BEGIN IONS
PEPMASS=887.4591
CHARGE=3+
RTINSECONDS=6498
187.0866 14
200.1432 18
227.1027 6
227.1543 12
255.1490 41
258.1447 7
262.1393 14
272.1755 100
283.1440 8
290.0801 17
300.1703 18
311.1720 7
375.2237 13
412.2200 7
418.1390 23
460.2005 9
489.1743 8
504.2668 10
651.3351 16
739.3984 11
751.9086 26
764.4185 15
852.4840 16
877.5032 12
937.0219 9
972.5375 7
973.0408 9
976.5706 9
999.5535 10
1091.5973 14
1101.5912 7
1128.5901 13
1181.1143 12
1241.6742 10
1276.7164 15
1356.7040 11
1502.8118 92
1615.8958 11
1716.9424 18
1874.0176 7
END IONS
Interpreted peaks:
227.1027 PE internal
258.1447 GVT internal
262.1393 y2
272.1755 a2
290.0801 C[Carbamidomethyl]E internal
300.1703 b2
375.2237 y3
412.2200 PEGK internal
418.1390 C[Carbamidomethyl]EQ internal
460.2005 b3
489.1743 C[Carbamidomethyl]EQA internal
504.2668 y4
651.3351 y5
751.9086 y13 2+
764.4185 y6
877.5032 y7
937.0219 y17 2+
972.5375 y18 2+
973.0408 y18 2+ isotope
976.5706 y8
1091.5973 y9
1181.1143 y21 2+
1276.7164 y11
1502.8118 y13
1615.8958 y14
1716.9424 y15
Top candidate: WIC[Carbamidomethyl]EQAGVTLPEGKDVLLFELDK
Match probability: 99%
Molecular formula: C121H190N28O37S
Cleavages seen: 16 of 22
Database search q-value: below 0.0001
Source protein: Aldehyde-alcohol dehydrogenase (adhE, A0AAX1K2M4)
Residues: 315-337
Neutral mass: 2659.355 Da
Residues whose order the peaks leave open: W1-I2, E4-Q5, G7-V8, P11-E12, G13-K14, D22-K23

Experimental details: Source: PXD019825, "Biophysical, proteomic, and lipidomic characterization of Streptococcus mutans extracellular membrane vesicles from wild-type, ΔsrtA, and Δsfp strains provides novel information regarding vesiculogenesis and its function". The sample derives from Streptococcus mutans serotype C. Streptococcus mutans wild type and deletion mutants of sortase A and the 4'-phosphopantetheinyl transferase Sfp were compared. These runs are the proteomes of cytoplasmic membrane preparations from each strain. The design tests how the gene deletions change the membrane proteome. Experimental condition: material: cytoplasmic membrane; medium: Terleckyj defined medium; genotype: sfp deletion. Digested with trypsin. Which instrument? Q Exactive HF.